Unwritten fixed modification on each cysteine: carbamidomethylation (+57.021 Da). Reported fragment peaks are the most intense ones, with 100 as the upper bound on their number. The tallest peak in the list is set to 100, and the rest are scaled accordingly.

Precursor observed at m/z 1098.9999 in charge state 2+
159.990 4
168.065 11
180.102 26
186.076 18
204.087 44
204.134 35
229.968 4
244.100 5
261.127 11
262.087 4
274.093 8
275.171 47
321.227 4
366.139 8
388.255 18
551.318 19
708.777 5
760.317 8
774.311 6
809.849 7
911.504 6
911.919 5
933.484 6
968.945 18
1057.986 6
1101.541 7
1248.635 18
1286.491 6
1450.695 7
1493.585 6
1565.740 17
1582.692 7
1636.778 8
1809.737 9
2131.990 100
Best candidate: IM(ox)NGEADAMSLDGGFVYIAGK, carrying a sodium ion in place of a proton (+21.982 Da) at an undetermined site (probable, 90%)
Protein match: Serotransferrin (TF, P02787) | Protein positions: 400-420
Identified fragments:
204.134	y2
261.127	b2
262.087	internal M(ox)N
275.171	y3
388.255	y4
551.318	y5
911.504	y9
911.919	y18++
968.945	y19++
1248.635	y12
1286.491	b12
1450.695	y14
1565.740	y15
1582.692	b16-CH4SO
1636.778	y16
1809.737	b17

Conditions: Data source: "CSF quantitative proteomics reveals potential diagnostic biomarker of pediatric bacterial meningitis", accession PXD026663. Taxonomy: Homo sapiens. Sample conditions: material: cerebrospinal fluid. Enzyme used for proteolysis: trypsin. Tandem mass spectra were obtained on Q Exactive. Fragment peaks have been charge-reduced to 1+ wherever their charge could be determined.